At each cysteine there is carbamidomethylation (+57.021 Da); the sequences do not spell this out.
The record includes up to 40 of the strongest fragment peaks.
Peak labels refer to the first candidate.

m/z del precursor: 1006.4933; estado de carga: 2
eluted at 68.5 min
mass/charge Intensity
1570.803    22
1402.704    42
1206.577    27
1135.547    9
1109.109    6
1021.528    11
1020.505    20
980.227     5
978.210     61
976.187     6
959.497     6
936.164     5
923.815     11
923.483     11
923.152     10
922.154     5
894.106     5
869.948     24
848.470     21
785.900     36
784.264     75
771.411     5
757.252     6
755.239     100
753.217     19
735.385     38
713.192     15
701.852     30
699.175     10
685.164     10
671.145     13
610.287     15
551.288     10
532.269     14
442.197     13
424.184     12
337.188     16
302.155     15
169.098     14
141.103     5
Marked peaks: 141.10 is internal PA-CO, 169.10 is internal PA, 337.19 is internal PAPA, 424.18 is b5-H2O, 442.20 is b5, 551.29 is y4, 610.29 is b7, 701.85 is y13²⁺, 735.39 is y6, 785.90 is y15²⁺, 848.47 is y7, 869.95 is y17²⁺, 1020.51 is y9, 1135.55 is y10, 1206.58 is y11, 1402.70 is y13, 1570.80 is y15
Top hit: GSEPAPAPVADGDIPSQFTR
Reliability: 90%
Molecular formula: C87H134N24O31 | Calculated monoisotopic mass: 2010.9647 Da | Explained intensity: 46% | Bonds covered: 9 of 19 | Source protein: Protein Smaug homolog 2 (SAMD4B, Q5PRF9) | Species: Homo sapiens | Order not fixed by the main ion series: G1-E3, P4-A5, P6-A7, P8-V9, G12-D13, P15-S16, Q17-R20

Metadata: Source organism: Homo sapiens. Fragmentation by HCD.